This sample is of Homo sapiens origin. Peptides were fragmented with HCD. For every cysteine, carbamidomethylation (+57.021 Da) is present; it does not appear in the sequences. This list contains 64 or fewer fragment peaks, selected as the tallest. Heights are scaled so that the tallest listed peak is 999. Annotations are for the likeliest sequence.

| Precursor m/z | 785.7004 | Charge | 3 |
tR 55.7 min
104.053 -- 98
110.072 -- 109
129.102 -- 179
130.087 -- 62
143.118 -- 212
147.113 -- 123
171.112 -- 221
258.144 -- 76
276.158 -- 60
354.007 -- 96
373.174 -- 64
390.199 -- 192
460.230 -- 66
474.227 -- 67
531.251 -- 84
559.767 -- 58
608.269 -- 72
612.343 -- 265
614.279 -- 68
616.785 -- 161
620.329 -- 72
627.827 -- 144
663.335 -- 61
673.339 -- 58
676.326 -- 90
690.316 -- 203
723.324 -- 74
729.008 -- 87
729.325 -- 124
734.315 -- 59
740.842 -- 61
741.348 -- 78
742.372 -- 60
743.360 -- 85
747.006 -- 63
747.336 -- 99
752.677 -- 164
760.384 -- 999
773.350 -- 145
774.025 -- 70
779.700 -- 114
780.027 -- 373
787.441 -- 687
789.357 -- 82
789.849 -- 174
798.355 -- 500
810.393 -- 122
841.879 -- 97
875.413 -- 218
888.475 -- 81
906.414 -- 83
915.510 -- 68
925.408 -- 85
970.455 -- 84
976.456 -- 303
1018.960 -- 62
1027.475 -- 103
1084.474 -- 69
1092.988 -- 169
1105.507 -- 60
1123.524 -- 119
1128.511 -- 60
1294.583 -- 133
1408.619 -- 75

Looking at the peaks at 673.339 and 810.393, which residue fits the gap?
The gap comes to 137.054. The residue that fits is histidine (H), residue mass 137.059.

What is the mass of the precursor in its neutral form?
M = (m/z − 1.00728) × 3 = 2354.079 Da.

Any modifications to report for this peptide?
No, none.

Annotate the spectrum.
147.113 (y1+ +K); 276.158 (y2+ +E); 390.199 (y3+ +N); 663.335 (y6+ +SSV); 760.384 (y7+ +P); 875.413 (y8+ +D); 976.456 (y9+ +T); 1123.524 (y10+ +F); 1294.583 (y12+ +GN); 1408.619 (y13+ +N); 773.350 (y14++ +H); 841.879 (y15++ +H); 906.414 (y16++ +E); 970.455 (y17++ +K); 1027.475 (y18++ +N); 1092.988 (y19++ +M); 1128.511 (y20++ +A); 752.677 (y20+++); 171.112 (b2+ +VA); 673.339 (b6+); 810.393 (b7+ +H); 474.227 (b8++ +H); 531.251 (b9++ +N); 559.767 (b10++ +G); 616.785 (b11++ +N); 690.316 (b12++ +F); 740.842 (b13++ +T); 798.355 (b14++ +D); 129.102 (y1-H2O+); 130.087 (y1-NH3+); 258.144 (y2-H2O+); 373.174 (y3-NH3+); 742.372 (y7-H2O+); 743.360 (y7-NH3+); 1105.507 (y10-H2O+); 1018.960 (y18-NH3++); 1084.474 (y19-NH3++); 608.269 (b11-NH3++); 789.357 (b14-H2O++); 789.849 (b14-NH3++); 925.408 (b17-NH3++); 143.118 (a2+); 779.700 (precursor-H2O+++); 780.027 (precursor-NH3+++); 614.279 (int. PSSVNE); 104.053 (immonium M); 110.072 (immonium H); 741.348 (b13++ M+1)

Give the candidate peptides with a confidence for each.
VAMNKEHHNGNFTDPSSVNEK
Est. probability: 0.99
Other candidates: none in contention